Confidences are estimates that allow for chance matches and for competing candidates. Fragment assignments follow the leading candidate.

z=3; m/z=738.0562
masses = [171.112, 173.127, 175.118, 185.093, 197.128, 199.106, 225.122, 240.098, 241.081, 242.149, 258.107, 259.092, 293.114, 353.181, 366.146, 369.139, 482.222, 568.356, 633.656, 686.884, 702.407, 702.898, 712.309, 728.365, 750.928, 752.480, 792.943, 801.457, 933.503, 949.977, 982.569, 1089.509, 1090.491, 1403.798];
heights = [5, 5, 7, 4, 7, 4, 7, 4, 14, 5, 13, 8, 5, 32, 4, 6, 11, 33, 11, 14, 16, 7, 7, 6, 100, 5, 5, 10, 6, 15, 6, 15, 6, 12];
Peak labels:
y5	568.356
y7	752.480
y9	982.569
y14	1403.798
y14 2+	702.407
y15 2+	750.928
y16 2+	801.457
b2	225.122
b3	353.181
b4	482.222
b6	712.309
y16-NH3 2+	792.943
a2	197.128
int. TP-CO	171.112
int. TP	199.106
int. QE-H2O	240.098
int. EE-H2O	241.081
int. LQ	242.149
int. QE	258.107
int. EE	259.092
Hits:
- (pyro)-QLQEETPPGGPLTEALPPARK, 0.90
Formula: C98H158N26O32
Monoisotopic mass: 2211.1535 Da
Matched intensity: 73%
Backbone bonds with an ion: 9 of 20
From protein: NADH dehydrogenase [ubiquinone] 1 beta subcomplex subunit 9 (NDUFB9, Q9Y6M9)
Protein positions: 139-159
Species: Homo sapiens
Measured neutral mass: 2211.147 Da

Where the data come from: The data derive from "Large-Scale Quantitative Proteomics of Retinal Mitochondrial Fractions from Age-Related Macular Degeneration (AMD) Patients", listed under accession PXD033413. Species sampled: Homo sapiens. Recorded for this sample: material: retinal pigment epithelium, organelle-enriched fraction; clinical group: early AMD (Minnesota Grading System stage 2). Peptides were produced with trypsin as the protease. Instrument | Orbitrap Fusion Lumos.